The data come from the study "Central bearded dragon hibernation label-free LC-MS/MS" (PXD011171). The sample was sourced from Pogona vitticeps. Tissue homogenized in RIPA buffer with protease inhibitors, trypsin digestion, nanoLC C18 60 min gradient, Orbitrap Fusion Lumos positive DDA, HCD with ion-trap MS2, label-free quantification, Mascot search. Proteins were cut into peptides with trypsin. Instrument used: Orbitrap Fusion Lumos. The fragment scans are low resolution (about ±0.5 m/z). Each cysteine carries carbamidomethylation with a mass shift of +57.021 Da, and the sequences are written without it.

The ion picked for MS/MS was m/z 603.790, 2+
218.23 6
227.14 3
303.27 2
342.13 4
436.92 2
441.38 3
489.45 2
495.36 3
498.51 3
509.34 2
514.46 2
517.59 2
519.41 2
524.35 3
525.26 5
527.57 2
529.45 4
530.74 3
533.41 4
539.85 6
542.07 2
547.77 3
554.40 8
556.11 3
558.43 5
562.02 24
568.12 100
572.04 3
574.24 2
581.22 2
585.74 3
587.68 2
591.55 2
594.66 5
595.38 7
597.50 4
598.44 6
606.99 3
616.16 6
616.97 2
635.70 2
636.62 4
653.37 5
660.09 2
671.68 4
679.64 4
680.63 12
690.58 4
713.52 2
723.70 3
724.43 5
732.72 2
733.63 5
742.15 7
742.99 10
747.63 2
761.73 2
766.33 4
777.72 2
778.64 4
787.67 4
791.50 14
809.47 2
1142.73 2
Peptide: GRKVPDSCCK
P(correct): 90%
Molecular formula: C47H83N17O16S2
Theoretical neutral mass: 1205.5645 Da
Bond coverage: 3 of 9
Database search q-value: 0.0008
Protein: Tetraspanin (CD151, A0A6J0STU9)
Protein positions: 177-186
Assigned peaks: [(554.40, "y4"), (766.33, "y6"), (342.13, "b3"), (441.38, "b4"), (653.37, "b6")]